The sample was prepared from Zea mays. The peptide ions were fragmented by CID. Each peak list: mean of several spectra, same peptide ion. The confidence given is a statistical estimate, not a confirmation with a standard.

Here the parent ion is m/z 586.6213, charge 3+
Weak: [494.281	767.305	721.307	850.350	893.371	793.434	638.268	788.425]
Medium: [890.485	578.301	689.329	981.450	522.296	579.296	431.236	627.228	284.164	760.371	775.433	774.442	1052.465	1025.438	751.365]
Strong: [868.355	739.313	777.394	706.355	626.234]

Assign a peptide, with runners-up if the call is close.
THEEELELAQFFHK
ID confidence: very high

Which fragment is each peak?
y2 284.164, y3 431.236, y4 578.301, y5 706.355, y6 777.394, y7 890.485, y12^2+ 760.371, b5 626.234, b6 739.313, b7 868.355, b8 981.450, b9 1052.465, y5-17 689.329, y12-18^2+ 751.365, b6-18 721.307, b7-18 850.350, y4 13C 579.296, b5 13C 627.228

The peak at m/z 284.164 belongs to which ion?
The peak at m/z 284.164 is y2: the last 2 residues (HK), charge 1+.

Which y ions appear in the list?
y2, y3, y4, y5, y6, y7 and y12.

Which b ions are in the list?
b5, b6, b7, b8 and b9.